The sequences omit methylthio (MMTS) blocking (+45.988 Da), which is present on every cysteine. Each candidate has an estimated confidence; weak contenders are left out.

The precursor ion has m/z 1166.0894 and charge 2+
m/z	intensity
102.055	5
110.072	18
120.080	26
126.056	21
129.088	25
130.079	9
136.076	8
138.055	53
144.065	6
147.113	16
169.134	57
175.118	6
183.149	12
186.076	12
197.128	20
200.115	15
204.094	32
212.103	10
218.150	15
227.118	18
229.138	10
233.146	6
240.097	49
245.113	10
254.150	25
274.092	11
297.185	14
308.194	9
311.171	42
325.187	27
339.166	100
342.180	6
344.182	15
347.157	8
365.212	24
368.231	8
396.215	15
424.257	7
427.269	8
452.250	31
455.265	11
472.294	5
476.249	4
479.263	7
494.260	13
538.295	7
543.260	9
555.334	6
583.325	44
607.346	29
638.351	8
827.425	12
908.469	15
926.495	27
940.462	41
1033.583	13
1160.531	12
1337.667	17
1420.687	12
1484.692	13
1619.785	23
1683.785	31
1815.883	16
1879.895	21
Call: [Gln->pyro-Glu]-QQVLPVGAAM[Oxidation]SDTWQILEFAK
Assignment confidence: near certain
PTMs: cyclisation to pyroglutamate on the N-terminus and oxidation on M10
Monoisotopic mass: 2330.1617 Da
Explained intensity: 47%
Backbone bonds with an ion: 11 of 20
Protein match: Periplasmic nitrate reductase (napA, A8FLJ3)
Location: 591-611
Precursor neutral mass: 2330.164 Da
Order taken from the database: Q1-Q2, P5-V6, G7-A9, S11-I16
Peak labels: immonium E at 102.055; immonium F at 120.080; y1 at 147.113; a2 at 212.103; y2 at 218.150; b2 at 240.097; PVG internal at 254.150; a3 at 311.171; PVGA internal at 325.187; b3 at 339.166; y3 at 365.212; a4 at 424.257; b4 at 452.250; y4-H2O at 476.249; y4 at 494.260; PVGAAM[Oxidation] internal at 543.260; y5 at 607.346; y17-CH4SO++ at 908.469; y17++ at 940.462; y11 at 1337.667; y12 at 1484.692; y15 at 1683.785; y17 at 1879.895

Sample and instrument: Species of origin: Campylobacter jejuni subsp. jejuni 81116. Experimental condition: strain: 81116; genome: CP000814; material: cells; extract: periplasmic proteins (osmotic shock, TCA precipitation); medium: BHI with 5% fetal bovine serum; time: 16-18 h; setting: microaerobic, 37 °C. The protein sample was treated with trypsin for digestion. Instrument | Q Exactive.